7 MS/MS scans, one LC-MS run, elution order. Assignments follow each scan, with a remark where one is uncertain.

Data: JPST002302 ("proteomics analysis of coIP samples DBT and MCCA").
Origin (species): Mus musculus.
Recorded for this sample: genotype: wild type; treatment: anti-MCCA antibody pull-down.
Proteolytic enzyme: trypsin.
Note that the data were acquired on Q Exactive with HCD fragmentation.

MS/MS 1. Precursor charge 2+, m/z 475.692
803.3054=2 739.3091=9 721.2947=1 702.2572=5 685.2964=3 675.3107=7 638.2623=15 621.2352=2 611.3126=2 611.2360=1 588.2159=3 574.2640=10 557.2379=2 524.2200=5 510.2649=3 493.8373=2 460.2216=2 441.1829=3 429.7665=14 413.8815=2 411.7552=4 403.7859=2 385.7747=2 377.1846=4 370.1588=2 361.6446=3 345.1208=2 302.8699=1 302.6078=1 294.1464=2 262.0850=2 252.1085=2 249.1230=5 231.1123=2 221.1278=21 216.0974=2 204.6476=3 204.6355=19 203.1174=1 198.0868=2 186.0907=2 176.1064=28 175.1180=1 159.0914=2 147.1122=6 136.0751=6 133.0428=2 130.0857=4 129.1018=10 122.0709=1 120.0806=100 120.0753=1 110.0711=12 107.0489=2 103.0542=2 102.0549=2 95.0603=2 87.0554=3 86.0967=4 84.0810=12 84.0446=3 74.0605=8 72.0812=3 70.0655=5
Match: FTNM[Oxidation]MM[Dioxidation]K
Conf.: 25%
Close rivals: FTNM[Oxidation]M[Dioxidation]MK (25%); FTNMM[Dioxidation]M[Oxidation]K (25%)
Measured neutral mass: 949.369 Da
Interpreted peaks, assuming the first:
mz,ion
74.0605,imm. T
84.0810,imm. K-NH3
87.0554,imm. N
120.0806,imm. F
129.1018,y1-H2O
130.0857,y1-NH3
147.1122,y1
221.1278,a2
231.1123,b2-H2O
249.1230,b2
441.1829,y3
524.2200,y4-CH4SO
588.2159,y4
638.2623,y5-CH4SO
702.2572,y5
739.3091,y6-CH4SO
803.3054,y6

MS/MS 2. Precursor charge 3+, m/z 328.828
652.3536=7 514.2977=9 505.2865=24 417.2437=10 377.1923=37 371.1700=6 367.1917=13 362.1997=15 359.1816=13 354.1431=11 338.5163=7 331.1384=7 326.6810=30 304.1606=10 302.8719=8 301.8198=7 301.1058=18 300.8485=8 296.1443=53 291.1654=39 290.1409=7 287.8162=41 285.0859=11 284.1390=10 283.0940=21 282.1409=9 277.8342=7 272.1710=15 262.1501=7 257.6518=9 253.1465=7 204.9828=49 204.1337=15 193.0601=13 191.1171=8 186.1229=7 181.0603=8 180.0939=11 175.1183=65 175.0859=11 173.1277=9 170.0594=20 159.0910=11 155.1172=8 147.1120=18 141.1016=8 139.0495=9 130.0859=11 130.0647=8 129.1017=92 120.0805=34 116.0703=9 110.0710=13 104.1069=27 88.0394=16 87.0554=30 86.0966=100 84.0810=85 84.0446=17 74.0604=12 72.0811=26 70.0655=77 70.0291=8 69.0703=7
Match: NM[Oxidation]AFKW[Oxidation]R
Conf.: 75%
Measured neutral mass: 983.462 Da
Interpreted peaks:
mz,ion
84.0810,imm. K-NH3
87.0554,a1
120.0805,imm. F
159.0910,imm. W
175.1183,y1
253.1465,y3^2+
326.6810,y4^2+
359.1816,y2-H2O
362.1997,y5^2+
377.1923,y2
505.2865,y3
652.3536,y4

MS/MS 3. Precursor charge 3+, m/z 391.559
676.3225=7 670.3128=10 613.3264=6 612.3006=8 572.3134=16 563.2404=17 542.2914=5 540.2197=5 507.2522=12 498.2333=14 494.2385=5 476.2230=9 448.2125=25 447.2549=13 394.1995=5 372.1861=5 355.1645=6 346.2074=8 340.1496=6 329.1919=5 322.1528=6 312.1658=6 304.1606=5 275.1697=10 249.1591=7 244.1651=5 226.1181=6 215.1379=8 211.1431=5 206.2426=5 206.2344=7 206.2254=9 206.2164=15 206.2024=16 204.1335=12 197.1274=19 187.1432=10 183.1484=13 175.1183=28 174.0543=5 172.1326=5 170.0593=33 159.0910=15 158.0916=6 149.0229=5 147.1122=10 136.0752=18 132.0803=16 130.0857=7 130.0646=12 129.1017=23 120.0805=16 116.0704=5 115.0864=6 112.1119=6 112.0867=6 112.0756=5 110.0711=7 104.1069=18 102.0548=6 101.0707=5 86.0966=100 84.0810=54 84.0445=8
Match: KNEVAALTAAGK
Conf.: 99%
PTMs: none
Matched intensity: 35%
Cleavages seen: 8 of 11
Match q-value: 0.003
Measured neutral mass: 1171.655 Da
Specificity: one end was not made by the enzyme
Stretches of unproven order: K1-E3, V4-A5
Interpreted peaks:
mz,ion
84.0445,imm. E-H2O
84.0810,imm. K-NH3
86.0966,imm. L/I
102.0548,imm. E
129.1017,y1-H2O
130.0857,y1-NH3
147.1122,y1
204.1335,y2
226.1181,b2-NH3
275.1697,y3
346.2074,y4
372.1861,b3
447.2549,y5
542.2914,b5
613.3264,b6

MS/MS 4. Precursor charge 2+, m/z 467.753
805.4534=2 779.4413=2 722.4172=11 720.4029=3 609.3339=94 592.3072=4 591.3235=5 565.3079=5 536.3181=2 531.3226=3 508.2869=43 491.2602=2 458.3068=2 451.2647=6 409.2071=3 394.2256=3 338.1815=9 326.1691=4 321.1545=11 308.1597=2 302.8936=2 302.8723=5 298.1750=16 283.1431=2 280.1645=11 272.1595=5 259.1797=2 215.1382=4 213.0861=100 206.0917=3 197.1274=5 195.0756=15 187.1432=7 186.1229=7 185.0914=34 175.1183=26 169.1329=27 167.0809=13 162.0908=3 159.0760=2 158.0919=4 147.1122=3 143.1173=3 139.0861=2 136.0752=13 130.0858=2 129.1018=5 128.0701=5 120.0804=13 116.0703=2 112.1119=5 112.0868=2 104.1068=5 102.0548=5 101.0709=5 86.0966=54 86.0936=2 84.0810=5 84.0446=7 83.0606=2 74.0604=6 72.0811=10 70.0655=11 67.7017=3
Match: [Delta:H(2)C(2)]-EGITGLYR
Conf.: 80%
Measured neutral mass: 933.491 Da
Interpreted peaks:
mz,ion
74.0604,imm. T
84.0446,imm. E-H2O
86.0966,imm. L/I
102.0548,imm. E
112.0868,imm. R-NH3
128.0701,a1
136.0752,imm. Y
158.0919,y1-NH3
159.0760,int. TG
175.1183,y1
185.0914,a2
187.1432,int. IT-CO
195.0756,b2-H2O
197.1274,int. IT-H2O
213.0861,b2
215.1382,int. IT
272.1595,int. GIT
298.1750,a3
308.1597,b3-H2O
321.1545,y2-NH3
326.1691,b3
338.1815,y2
409.2071,b4-H2O
451.2647,y3
491.2602,y4-NH3
508.2869,y4
591.3235,y5-H2O
592.3072,y5-NH3
609.3339,y5
722.4172,y6
779.4413,y7

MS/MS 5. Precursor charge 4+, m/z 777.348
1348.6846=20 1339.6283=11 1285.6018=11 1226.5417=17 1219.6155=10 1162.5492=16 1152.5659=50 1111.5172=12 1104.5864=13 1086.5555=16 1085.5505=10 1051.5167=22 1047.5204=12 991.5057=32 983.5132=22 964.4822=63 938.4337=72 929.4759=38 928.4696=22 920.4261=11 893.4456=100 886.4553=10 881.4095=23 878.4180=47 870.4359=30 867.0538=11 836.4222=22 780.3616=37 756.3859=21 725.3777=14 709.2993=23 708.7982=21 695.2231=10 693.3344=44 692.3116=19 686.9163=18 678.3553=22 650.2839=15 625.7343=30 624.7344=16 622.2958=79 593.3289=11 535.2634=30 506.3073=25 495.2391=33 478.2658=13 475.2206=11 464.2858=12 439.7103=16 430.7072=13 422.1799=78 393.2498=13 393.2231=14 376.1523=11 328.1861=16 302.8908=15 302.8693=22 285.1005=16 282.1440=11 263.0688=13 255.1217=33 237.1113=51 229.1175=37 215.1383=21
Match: LTEDEVEKLM[Oxidation]AGQEDSN[Deamidated]GC[Carbamidomethyl]INYEAFVK
Conf.: 80%
Close rivals: LTEDEVEKLM[Oxidation]AGQ[Deamidated]EDSNGC[Carbamidomethyl]INYEAFVK (5%)
Measured neutral mass: 3105.363 Da
Interpreted peaks, assuming the first:
mz,ion
215.1383,b2
393.2498,y3
464.2858,y4
593.3289,y5
756.3859,y6
870.4359,y7
983.5132,y8

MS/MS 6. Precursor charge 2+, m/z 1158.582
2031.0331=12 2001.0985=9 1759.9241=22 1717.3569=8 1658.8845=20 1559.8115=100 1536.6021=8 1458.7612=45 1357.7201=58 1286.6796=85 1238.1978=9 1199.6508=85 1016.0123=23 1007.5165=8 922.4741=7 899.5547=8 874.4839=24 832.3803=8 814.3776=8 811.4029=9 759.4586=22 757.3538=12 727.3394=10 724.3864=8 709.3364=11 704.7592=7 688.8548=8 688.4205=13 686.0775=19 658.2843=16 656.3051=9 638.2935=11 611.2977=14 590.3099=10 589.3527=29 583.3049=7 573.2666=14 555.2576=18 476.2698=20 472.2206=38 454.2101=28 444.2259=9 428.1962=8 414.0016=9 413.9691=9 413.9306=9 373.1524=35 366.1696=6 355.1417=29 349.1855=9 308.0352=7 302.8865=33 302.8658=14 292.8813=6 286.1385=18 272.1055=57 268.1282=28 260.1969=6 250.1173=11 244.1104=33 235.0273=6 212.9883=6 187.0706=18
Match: GEVPC[Propionamide]TVTTASPLDDAVLSELK
Conf.: 75%
Measured neutral mass: 2315.149 Da
Interpreted peaks:
mz,ion
187.0706,b2
244.1104,int. PC[Propionamide]-CO
260.1969,y2
268.1282,b3-H2O
272.1055,int. PC[Propionamide]
286.1385,b3
355.1417,int. PC[Propionamide]T-H2O
373.1524,int. PC[Propionamide]T
472.2206,int. VPC[Propionamide]T
476.2698,y4
573.2666,int. PC[Propionamide]TVT
589.3527,y5
611.2977,int. PLDDAV
658.2843,b6
688.4205,y6
757.3538,b7
759.4586,y7
874.4839,y8
1016.0123,y19^2+
1199.6508,y11
1286.6796,y12
1357.7201,y13
1458.7612,y14
1559.8115,y15
1658.8845,y16
1759.9241,y17
2031.0331,y19

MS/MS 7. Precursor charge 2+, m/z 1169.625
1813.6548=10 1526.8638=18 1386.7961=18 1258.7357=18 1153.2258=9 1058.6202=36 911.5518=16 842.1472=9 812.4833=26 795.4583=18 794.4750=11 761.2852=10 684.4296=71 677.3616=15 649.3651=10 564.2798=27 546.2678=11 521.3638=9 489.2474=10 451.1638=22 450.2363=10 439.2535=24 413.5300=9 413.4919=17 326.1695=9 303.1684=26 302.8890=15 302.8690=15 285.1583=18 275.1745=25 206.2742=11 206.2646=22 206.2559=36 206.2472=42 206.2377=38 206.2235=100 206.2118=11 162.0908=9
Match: [Acetyl]-FLFGGLAGM[Oxidation]GATVFVQPLDLVK
Conf.: 35%
Measured neutral mass: 2337.235 Da
Interpreted peaks:
mz,ion
162.0908,a1
275.1745,a2
285.1583,b2-H2O
303.1684,b2
326.1695,int. PLD
439.2535,int. PLDL
450.2363,b3
489.2474,b4-H2O
546.2678,b5-H2O
564.2798,b5
649.3651,a6
677.3616,b6
684.4296,y6
794.4750,y7-H2O
795.4583,y7-NH3
812.4833,y7
911.5518,y8
1058.6202,y9
1258.7357,y11
1386.7961,y13